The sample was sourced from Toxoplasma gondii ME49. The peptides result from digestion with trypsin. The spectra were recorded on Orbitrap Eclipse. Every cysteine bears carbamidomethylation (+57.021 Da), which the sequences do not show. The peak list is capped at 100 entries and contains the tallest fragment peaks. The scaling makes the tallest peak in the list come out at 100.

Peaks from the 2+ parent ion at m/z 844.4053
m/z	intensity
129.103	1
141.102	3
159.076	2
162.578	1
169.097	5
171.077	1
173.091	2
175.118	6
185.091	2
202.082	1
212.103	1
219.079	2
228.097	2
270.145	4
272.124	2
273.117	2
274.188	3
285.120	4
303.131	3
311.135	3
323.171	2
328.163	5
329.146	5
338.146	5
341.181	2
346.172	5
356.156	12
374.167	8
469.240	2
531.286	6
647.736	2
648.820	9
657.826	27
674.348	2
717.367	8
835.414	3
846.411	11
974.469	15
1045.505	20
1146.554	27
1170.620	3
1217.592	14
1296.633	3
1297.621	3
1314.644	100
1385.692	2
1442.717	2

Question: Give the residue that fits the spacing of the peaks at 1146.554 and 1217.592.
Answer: For a gap of 71.038, the match is alanine (A), with residue mass 71.037.

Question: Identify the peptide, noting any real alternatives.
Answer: TGSGAPATAQEWNLER
Reliability: 99%
Could also be: -

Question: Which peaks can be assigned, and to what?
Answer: {"175.118": "y1", "531.286": "y4", "717.367": "y5", "846.411": "y6", "974.469": "y7", "1045.505": "y8", "1146.554": "y9", "1217.592": "y10", "1314.644": "y11", "657.826": "y11(2+)", "1385.692": "y12", "159.076": "b2", "303.131": "b4", "374.167": "b5", "1296.633": "y11-H2O", "1297.621": "y11-NH3", "648.820": "y11-H2O(2+)", "228.097": "b3-H2O", "285.120": "b4-H2O", "356.156": "b5-H2O", "346.172": "a5", "141.102": "AP-CO internal", "169.097": "AP internal", "173.091": "AT internal", "202.082": "GSG internal", "270.145": "PAT internal", "273.117": "GSGA internal", "311.135": "AQE-H2O internal", "329.146": "AQE internal", "341.181": "APAT internal", "469.240": "PATAQ internal"}

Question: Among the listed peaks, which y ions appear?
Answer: y1, y4, y5, y6, y7, y8, y9, y10, y11 and y12.